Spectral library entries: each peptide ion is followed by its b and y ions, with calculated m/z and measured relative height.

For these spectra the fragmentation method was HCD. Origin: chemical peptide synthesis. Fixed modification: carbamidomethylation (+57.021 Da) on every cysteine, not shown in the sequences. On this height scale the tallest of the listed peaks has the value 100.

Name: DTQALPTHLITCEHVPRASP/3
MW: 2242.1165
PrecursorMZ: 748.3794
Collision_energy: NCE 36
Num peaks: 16
116.071 19 y1
217.082 16 b2
345.140 48 b3
416.178 72 b4
527.294 100 y5
626.362 23 y6
690.359 11 y12++
758.888 22 y13++
763.421 39 y7
809.412 21 y14++
857.938 45 y15++
892.464 19 y8
914.480 15 y16++
1052.494 21 y9
1153.542 47 y10
1266.626 35 y11

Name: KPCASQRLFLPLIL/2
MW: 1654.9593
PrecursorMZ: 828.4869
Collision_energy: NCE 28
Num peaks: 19
132.102 1 y1
226.155 8 b2
245.186 10 y2
386.186 2 b3
455.323 29 y4
544.787 5 b9++
568.407 4 y5
601.329 27 b10++
649.856 19 b11++
706.398 77 b12++
762.940 100 b13++
764.439 8 y13++
941.499 2 b8
1088.567 7 b9
1201.651 22 b10
1270.788 2 y11
1411.788 2 b12
1430.819 4 y12
1527.872 2 y13

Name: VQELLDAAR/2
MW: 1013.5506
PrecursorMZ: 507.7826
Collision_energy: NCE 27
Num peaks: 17
175.119 3 y1
228.134 45 b2
246.156 2 y2
273.156 1 y5++
317.193 10 y3
329.698 1 y6++
357.177 16 b3
432.220 19 y4
458.248 7 y8++
470.261 4 b4
545.304 26 y5
583.345 1 b5
658.388 27 y6
698.372 1 b6
769.409 5 b7
787.431 100 y7
915.489 4 y8

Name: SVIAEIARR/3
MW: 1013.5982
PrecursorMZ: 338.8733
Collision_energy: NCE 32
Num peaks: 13
175.119 77 y1
187.108 19 b2
201.632 3 y3++
258.174 22 y4++
322.696 15 y5++
331.220 2 y2
358.214 74 y6++
402.257 12 y3
414.756 100 y7++
464.290 5 y8++
515.341 11 y4
644.384 11 y5
715.421 21 y6

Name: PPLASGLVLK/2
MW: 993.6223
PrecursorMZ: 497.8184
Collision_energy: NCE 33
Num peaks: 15
147.113 100 y1
195.113 8 b2
260.197 36 y2
308.197 16 b3
359.265 7 y3
379.234 14 b4
449.292 98 y9++
466.266 15 b5
616.403 16 y6
636.372 51 b7
687.440 49 y7
735.440 60 b8
800.524 33 y8
848.524 11 b9
897.577 57 y9

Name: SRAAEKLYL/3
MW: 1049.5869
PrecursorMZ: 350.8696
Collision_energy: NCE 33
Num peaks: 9
132.102 100 y1
244.140 59 b2
295.165 9 y2
315.178 45 b3
378.722 30 b7++
386.215 39 b4
515.257 52 b5
643.352 59 b6
756.436 10 b7